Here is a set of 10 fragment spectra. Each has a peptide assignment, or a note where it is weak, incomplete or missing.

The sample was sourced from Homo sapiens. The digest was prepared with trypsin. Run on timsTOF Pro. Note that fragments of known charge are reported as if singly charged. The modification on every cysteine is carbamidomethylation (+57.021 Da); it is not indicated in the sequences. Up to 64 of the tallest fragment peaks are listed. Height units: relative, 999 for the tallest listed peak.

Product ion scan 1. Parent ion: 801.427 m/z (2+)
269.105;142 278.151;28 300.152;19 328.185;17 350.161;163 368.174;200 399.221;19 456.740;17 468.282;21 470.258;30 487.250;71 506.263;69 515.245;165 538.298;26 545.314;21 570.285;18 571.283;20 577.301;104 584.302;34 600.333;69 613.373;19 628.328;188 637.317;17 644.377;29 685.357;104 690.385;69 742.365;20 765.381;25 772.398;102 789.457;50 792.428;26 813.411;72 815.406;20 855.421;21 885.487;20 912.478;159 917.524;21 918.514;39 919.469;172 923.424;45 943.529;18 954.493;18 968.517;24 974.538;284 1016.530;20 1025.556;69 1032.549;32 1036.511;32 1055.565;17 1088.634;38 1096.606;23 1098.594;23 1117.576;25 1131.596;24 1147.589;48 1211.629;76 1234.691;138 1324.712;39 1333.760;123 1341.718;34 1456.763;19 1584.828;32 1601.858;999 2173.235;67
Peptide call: HMVFLGGAVLADIMK (0.99)
Modified residues: none; Chemical formula: C73H120N18O18S2; Species: Homo sapiens
Fragment ions: [(278.151, "y2"), (506.263, "y4"), (577.301, "y5"), (690.385, "y6"), (789.457, "y7"), (917.524, "y9"), (974.538, "y10"), (1234.691, "y12"), (1333.760, "y13"), (269.105, "b2"), (368.174, "b3"), (515.245, "b4"), (628.328, "b5"), (685.357, "b6"), (742.365, "b7"), (813.411, "b8"), (912.478, "b9"), (456.740, "b9++"), (1025.556, "b10"), (1096.606, "b11"), (1211.629, "b12"), (1324.712, "b13"), (350.161, "b3-H2O"), (487.250, "a4"), (600.333, "a5"), (792.428, "prec-H2O++"), (1601.858, "prec")]

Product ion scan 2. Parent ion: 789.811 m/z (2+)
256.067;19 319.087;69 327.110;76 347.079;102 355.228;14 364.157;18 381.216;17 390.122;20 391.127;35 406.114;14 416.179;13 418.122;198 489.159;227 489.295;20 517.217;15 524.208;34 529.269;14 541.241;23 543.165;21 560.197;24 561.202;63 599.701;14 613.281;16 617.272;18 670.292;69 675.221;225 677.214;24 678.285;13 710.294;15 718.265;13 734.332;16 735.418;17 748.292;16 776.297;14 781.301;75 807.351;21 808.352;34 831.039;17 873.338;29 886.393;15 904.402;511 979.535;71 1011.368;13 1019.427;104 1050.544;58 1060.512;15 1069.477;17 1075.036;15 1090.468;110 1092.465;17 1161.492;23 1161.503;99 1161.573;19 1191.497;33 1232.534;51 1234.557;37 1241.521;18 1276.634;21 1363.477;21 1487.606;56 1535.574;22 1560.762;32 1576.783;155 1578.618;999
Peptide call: EEGDEDEEDEVQR (0.60); none of these (0.40)
Fragment ions: [(904.402, "y7"), (1019.427, "y8"), (675.221, "b6"), (886.393, "y7-H2O"), (781.301, "prec-NH3++")]

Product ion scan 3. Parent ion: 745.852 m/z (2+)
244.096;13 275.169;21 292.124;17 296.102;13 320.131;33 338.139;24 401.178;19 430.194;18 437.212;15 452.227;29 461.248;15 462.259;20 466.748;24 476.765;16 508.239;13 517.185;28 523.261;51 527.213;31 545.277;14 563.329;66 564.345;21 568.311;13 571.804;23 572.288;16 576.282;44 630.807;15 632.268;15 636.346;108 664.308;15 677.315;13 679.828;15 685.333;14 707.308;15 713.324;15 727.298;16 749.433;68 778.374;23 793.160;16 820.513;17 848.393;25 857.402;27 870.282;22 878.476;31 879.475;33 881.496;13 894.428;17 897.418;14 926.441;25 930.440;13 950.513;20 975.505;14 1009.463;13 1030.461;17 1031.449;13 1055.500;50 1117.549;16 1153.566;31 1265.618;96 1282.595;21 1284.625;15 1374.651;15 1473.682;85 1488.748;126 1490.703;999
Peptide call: HAEVEFTTDWQK (0.90)
Modified residues: none; Chemical formula: C67H95N17O22; Species: Homo sapiens
Fragment ions: [(275.169, "y2"), (461.248, "y3"), (576.282, "y4"), (677.315, "y5"), (778.374, "y6"), (1153.566, "y9"), (1282.595, "y10"), (338.139, "b3"), (437.212, "b4"), (713.324, "b6"), (1030.461, "b9"), (320.131, "b3-H2O"), (897.418, "b8-H2O"), (685.333, "a6")]

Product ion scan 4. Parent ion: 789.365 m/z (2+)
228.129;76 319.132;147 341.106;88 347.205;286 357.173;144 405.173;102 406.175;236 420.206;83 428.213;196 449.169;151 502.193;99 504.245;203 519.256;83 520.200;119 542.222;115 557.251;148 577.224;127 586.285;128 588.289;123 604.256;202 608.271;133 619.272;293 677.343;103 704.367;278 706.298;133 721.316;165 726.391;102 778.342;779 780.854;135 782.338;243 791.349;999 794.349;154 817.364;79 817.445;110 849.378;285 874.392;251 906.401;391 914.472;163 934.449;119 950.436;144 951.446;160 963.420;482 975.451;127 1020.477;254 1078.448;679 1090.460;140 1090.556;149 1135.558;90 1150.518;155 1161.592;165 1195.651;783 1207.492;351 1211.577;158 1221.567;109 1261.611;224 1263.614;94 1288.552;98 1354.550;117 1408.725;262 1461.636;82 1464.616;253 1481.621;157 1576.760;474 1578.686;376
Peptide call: VQEAEAGVWGMSEGK (0.90)
Modified residues: none; Chemical formula: C67H104N18O24S; Species: Homo sapiens
Fragment ions: [(420.206, "y4"), (608.271, "y6"), (794.349, "y7"), (950.436, "y9"), (1150.518, "y11"), (1221.567, "y12"), (357.173, "b3"), (428.213, "b4"), (557.251, "b5"), (1461.636, "y14-NH3"), (780.854, "prec-NH3++"), (951.446, "y9 M+1")]

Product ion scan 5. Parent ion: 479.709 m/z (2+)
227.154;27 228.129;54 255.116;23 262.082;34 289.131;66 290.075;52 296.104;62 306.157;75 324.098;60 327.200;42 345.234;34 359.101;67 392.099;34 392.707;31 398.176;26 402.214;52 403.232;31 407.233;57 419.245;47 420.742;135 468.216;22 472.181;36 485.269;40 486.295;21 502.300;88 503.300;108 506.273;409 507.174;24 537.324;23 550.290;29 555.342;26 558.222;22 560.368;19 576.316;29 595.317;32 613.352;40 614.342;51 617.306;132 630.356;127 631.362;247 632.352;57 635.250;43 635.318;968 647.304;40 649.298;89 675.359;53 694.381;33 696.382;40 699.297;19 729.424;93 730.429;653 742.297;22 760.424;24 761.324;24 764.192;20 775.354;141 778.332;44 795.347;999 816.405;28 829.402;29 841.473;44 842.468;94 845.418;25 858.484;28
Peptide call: YCESIMR (0.99)
Modified residues: only the fixed ones; Chemical formula: C39H63N11O13S2; Species: Homo sapiens
Fragment ions: [(306.157, "y2"), (419.245, "y3"), (506.273, "y4"), (635.318, "y5"), (795.347, "y6"), (398.176, "y6++"), (324.098, "b2"), (289.131, "y2-NH3"), (402.214, "y3-NH3"), (617.306, "y5-H2O"), (778.332, "y6-NH3"), (635.250, "b5-H2O"), (296.104, "a2")]

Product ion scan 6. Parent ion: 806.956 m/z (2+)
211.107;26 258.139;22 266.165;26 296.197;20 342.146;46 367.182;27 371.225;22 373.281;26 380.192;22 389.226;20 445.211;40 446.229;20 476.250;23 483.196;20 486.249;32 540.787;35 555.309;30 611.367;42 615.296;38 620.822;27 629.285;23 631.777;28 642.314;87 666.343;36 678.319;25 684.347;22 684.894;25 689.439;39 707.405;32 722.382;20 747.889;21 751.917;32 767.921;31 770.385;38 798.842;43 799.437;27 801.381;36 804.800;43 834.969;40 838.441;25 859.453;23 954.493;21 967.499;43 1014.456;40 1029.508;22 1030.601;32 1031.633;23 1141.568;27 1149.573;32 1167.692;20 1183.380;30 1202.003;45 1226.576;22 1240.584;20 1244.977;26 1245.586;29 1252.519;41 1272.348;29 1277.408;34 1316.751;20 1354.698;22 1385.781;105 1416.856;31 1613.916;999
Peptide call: NLAFHTLSQEVLLK (0.90)
Modified residues: none; Chemical formula: C74H121N19O21; Species: Homo sapiens
Fragment ions: [(373.281, "y3"), (1385.781, "y12"), (684.347, "b6"), (1141.568, "b10"), (620.822, "b11++"), (211.107, "b2-NH3"), (666.343, "b6-H2O")]

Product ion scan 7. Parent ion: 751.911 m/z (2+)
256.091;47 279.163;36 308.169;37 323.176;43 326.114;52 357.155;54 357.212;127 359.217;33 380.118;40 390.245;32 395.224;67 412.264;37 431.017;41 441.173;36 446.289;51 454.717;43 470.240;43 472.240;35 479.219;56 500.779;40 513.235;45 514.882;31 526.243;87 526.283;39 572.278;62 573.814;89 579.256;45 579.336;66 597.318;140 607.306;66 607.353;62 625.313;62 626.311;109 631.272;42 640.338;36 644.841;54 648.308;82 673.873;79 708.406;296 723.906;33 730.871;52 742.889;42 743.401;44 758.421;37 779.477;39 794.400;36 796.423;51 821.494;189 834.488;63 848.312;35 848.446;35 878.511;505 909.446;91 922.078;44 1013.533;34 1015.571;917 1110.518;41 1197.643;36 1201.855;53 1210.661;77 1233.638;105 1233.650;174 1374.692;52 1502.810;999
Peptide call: GVLSMHGLTYGVIR (0.99)
Modified residues: none; Chemical formula: C67H111N19O18S; Species: Homo sapiens
Fragment ions: [(607.353, "y5"), (708.406, "y6"), (821.494, "y7"), (878.511, "y8"), (1015.571, "y9"), (573.814, "y10++"), (1233.638, "y11"), (673.873, "y12++"), (357.212, "b4"), (625.313, "b6"), (470.240, "b5-H2O"), (607.306, "b6-H2O"), (597.318, "a6"), (743.401, "prec-NH3++"), (1502.810, "prec")]

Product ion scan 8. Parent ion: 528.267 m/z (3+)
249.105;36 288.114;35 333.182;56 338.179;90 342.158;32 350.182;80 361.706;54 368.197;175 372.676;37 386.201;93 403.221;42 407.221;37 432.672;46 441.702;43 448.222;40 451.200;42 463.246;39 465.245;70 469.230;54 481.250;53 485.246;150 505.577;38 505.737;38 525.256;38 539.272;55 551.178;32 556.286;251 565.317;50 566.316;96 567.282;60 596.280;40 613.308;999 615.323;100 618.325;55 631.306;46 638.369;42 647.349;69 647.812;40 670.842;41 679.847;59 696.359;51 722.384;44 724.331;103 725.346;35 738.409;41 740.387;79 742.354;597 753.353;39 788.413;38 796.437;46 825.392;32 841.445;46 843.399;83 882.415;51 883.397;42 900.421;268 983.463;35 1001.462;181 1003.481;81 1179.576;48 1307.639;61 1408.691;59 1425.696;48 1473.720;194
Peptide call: EKQPVTGTEGAFYR (0.99)
Modified residues: none; Chemical formula: C70H107N19O23; Species: Homo sapiens
Fragment ions: [(338.179, "y2"), (485.246, "y3"), (556.286, "y4"), (613.308, "y5"), (742.354, "y6"), (843.399, "y7"), (900.421, "y8"), (1001.462, "y9"), (386.201, "b3"), (740.387, "b7"), (841.445, "b8"), (1408.691, "b13"), (539.272, "y4-NH3"), (596.280, "y5-NH3"), (724.331, "y6-H2O"), (825.392, "y7-H2O"), (882.415, "y8-H2O"), (883.397, "y8-NH3"), (441.702, "y8-H2O++"), (983.463, "y9-H2O"), (1179.576, "y11-H2O"), (1307.639, "y12-H2O"), (368.197, "b3-H2O"), (465.245, "b4-H2O"), (333.182, "b6-H2O++"), (722.384, "b7-H2O"), (505.737, "b10-NH3++")]

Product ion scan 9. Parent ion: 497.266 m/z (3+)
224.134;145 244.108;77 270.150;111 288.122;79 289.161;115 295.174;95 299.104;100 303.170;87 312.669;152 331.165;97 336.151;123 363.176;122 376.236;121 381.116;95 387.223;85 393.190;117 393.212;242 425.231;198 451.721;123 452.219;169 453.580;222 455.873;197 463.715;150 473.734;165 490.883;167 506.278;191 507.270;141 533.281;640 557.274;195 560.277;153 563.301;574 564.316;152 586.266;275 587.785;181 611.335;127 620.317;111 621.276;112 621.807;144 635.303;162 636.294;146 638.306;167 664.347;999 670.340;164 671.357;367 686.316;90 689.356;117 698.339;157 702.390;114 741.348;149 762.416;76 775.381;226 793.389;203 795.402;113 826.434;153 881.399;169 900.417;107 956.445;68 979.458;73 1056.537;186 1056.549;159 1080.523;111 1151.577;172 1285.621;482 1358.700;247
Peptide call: IKPATWETGISMR (0.99)
Modified residues: none; Chemical formula: C66H108N18O19S; Species: Homo sapiens
Fragment ions: [(393.190, "y3"), (506.278, "y4"), (563.301, "y5"), (664.347, "y6"), (793.389, "y7"), (979.458, "y8"), (1080.523, "y9"), (826.434, "b7"), (775.381, "y7-H2O"), (1358.700, "y12-H2O"), (288.122, "int ETG"), (686.316, "int PATWET")]

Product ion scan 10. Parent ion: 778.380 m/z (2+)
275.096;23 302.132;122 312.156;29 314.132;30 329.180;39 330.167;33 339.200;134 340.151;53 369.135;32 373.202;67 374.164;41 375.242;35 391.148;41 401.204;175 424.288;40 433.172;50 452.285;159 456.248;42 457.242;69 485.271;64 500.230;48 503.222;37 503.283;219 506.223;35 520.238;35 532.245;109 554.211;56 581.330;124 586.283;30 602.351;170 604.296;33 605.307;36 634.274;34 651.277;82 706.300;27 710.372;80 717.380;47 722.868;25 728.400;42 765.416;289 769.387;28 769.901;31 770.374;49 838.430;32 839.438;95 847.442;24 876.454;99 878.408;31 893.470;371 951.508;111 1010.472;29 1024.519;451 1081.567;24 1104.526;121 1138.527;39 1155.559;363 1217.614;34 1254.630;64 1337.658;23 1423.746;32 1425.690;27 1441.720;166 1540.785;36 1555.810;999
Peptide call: ATEVMMQYVENLK (0.99)
Modified residues: none; Chemical formula: C67H110N16O22S2; Species: Homo sapiens
Fragment ions: [(503.283, "y4"), (602.351, "y5"), (765.416, "y6"), (893.470, "y7"), (1024.519, "y8"), (1155.559, "y9"), (1254.630, "y10"), (302.132, "b3"), (401.204, "b4"), (532.245, "b5"), (485.271, "y4-H2O"), (876.454, "y7-NH3"), (1138.527, "y9-NH3"), (769.387, "prec-H2O++"), (312.156, "int TEV-H2O"), (330.167, "int TEV"), (391.148, "int MMQ"), (456.248, "int VENL"), (506.223, "int YVEN"), (520.238, "int QYVE"), (554.211, "int MMQY")]